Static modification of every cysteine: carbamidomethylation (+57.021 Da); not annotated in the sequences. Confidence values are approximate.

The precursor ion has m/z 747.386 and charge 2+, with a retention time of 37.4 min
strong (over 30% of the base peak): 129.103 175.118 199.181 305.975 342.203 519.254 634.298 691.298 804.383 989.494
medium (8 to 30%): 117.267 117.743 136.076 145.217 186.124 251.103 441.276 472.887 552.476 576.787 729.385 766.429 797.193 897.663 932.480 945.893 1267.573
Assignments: y(1) +R 175.12 | y(4) +TNE 519.25 | y(6) +GD 691.30 | y(7) +L 804.38 | y(8) +K 932.48 | y(9) +G 989.49 | y(10)++ +Y 576.79 | y(11) +D 1267.57 | y(11)++ 634.30 | b(3) +LID 342.20 | a(2) 199.18 | int. GK 186.12 | Y immonium 136.08
First choice: LIDYGKLGDTNER
P(correct): 99%
Cleavages seen: 8 of 12 | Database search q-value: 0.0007 | Measured neutral mass: 1492.757 Da | Stretches of unproven order: G8-D9, T10-E12

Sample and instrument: Taxonomy: Homo sapiens. Recorded for this sample: run type: fraction series; material: kidney cortex biopsy, pooled; fraction: gel slice 21. Protein cleavage by trypsin. The measurements were made on Q Exactive HF.